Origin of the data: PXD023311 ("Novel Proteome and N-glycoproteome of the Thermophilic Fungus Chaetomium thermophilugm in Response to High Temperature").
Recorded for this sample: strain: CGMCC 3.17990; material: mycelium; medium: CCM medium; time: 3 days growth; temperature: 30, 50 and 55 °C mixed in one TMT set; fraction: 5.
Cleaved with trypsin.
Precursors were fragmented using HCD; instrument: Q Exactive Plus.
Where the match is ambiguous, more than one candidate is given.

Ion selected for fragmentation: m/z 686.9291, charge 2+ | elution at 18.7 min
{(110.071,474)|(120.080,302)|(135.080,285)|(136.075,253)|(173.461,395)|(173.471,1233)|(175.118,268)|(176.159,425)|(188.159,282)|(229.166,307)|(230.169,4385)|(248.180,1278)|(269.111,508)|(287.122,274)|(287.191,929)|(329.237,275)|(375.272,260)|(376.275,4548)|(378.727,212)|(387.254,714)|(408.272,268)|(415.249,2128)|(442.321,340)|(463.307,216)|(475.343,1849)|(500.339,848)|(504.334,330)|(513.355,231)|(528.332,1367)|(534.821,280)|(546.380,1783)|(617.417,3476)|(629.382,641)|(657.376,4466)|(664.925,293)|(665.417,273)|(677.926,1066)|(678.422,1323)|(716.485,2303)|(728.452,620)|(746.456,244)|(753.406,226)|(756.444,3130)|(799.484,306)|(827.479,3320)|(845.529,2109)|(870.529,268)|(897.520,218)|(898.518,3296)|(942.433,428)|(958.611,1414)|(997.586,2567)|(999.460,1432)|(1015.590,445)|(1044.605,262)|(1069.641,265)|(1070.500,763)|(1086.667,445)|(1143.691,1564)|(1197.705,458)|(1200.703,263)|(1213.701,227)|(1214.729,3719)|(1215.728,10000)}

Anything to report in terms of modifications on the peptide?
Yes, modified as follows: a TMT 6/10/11-plex tag on the N-terminus and a TMT 6/10/11-plex tag on K9.

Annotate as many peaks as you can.
230.169	tag ion
287.191	b1
376.275	y1
387.254	a2
415.249	b2
475.343	y2
500.339	a3
528.332	b3
546.380	y3
617.417	y4
629.382	a4
657.376	b4
677.926	precursor-18^2+
678.422	precursor-17^2+
716.485	y5
728.452	a5
756.444	b5
799.484	a6
827.479	b6
845.529	y6
898.518	b7
958.611	y7
997.586	b8
1069.641	y8-17
1086.667	y8

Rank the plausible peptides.
[+229.1629]-GQLEVAAVK[+229.1629] - 0.99

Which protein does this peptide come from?
Mitochondrial heat shock protein 60-like protein (CTHT_0006080, G0RYB3, Chaetomium thermophilum), residues 295 to 303.

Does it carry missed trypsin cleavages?
No missed sites.

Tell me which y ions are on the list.
y1, y2, y3, y4, y5, y6, y7 and y8.

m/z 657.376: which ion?
m/z: 657.376 | Ion: b4 | Description: the first 4 residues (GQLE), charge 1+